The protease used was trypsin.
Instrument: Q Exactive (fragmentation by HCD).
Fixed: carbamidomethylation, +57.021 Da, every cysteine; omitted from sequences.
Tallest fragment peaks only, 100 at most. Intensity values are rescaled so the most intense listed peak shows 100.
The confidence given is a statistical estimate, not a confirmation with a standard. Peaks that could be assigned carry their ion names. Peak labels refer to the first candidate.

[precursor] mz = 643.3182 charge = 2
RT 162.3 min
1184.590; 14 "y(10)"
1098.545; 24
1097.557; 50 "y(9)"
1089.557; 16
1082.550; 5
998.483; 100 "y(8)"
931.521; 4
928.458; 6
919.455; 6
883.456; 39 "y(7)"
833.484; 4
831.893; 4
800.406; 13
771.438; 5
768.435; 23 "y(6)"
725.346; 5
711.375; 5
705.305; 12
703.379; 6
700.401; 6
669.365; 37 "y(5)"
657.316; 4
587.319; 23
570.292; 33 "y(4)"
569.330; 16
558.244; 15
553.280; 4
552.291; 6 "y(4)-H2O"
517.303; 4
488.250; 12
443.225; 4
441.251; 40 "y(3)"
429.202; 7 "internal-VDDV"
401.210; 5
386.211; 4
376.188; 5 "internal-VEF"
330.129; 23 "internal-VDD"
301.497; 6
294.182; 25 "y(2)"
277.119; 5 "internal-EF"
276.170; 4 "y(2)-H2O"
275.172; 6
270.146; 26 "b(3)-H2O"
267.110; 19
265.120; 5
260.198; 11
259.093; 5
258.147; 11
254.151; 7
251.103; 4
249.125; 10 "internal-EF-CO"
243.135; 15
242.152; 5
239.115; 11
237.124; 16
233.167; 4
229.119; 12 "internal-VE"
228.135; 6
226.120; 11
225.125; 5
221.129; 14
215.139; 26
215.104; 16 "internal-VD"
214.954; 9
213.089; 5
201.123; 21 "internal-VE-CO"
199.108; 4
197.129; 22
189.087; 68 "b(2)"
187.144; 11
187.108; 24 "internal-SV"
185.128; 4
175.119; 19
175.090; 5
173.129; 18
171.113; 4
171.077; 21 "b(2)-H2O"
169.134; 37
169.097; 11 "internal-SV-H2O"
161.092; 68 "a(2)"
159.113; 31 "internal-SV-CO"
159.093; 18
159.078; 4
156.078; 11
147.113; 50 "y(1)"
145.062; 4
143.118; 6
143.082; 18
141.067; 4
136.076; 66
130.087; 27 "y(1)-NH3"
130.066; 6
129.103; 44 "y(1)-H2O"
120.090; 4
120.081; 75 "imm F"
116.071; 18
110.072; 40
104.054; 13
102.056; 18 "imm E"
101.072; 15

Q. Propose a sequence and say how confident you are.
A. TSVDDVVEFFK
Assignment confidence: confident

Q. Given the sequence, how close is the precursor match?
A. The deviation from the calculated m/z of 643.3192 is -1.5 ppm.

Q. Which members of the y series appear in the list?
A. y1, y2, y3, y4, y5, y6, y7, y8, y9 and y10.